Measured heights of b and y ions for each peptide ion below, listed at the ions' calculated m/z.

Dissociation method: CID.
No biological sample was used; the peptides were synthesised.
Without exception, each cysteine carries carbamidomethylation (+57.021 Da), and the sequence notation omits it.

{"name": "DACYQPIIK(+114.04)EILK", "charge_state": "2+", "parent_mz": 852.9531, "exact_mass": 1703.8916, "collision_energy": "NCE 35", "mass": [260.197, 347.102, 373.281, 485.818, 502.324, 510.165, 534.345, 598.374, 638.224, 679.906, 735.277, 744.461, 759.921, 795.440, 857.545, 961.445, 970.630, 1067.682, 1195.741, 1203.583, 1332.625, 1358.804, 1445.709, 1558.793], "height": [1, 16, 2, 1, 5, 7, 1, 2, 9, 2, 1, 16, 15, 12, 2, 6, 3, 100, 17, 2, 1, 9, 2, 2], "ann": ["y2", "b3", "y3", "y7++", "y4", "b4", "y8++", "y9++", "b5", "y10++", "b6", "y5", "y11++", "y12++", "y6", "b8", "y7", "y8", "y9", "b9", "b10", "y10", "b11", "b12"]}

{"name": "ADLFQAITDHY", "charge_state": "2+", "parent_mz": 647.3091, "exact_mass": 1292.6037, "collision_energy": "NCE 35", "mass": [300.155, 319.140, 434.167, 447.224, 497.735, 535.215, 554.277, 556.772, 575.282, 611.791, 719.336, 759.404, 847.394, 860.451, 975.478, 994.463, 1107.547, 1112.537], "height": [18, 5, 15, 17, 9, 100, 25, 35, 26, 3, 58, 52, 56, 7, 2, 30, 5, 7], "ann": ["b3", "y2", "y3", "b4", "y8++", "y4", "y9++", "b10++", "b5", "y10++", "y6", "b7", "y7", "b8", "b9", "y8", "y9", "b10"]}

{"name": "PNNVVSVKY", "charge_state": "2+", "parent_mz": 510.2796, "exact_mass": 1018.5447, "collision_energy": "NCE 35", "mass": [182.081, 212.103, 298.176, 310.176, 326.146, 404.732, 409.245, 419.743, 425.214, 461.753, 496.277, 524.283, 595.345, 611.315, 694.413, 710.383, 808.456, 838.478, 922.499], "height": [33, 30, 5, 60, 33, 6, 20, 29, 71, 8, 100, 47, 96, 15, 27, 36, 46, 27, 19], "ann": ["y1", "b2", "y5++", "y2", "b3", "y7++", "y3", "b8++", "b4", "y8++", "y4", "b5", "y5", "b6", "y6", "b7", "y7", "b8", "y8"]}

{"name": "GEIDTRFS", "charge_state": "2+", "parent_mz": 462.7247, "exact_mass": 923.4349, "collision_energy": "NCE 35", "mass": [187.071, 253.118, 255.637, 300.155, 336.669, 369.693, 409.219, 410.203, 415.182, 434.214, 510.267, 516.230, 625.294, 672.331, 738.378, 819.400], "height": [37, 22, 2, 24, 2, 69, 11, 19, 13, 3, 26, 6, 100, 33, 72, 20], "ann": ["b2", "y2", "y4++", "b3", "b6++", "y6++", "y3", "b7++", "b4", "y7++", "y4", "b5", "y5", "b6", "y6", "b7"]}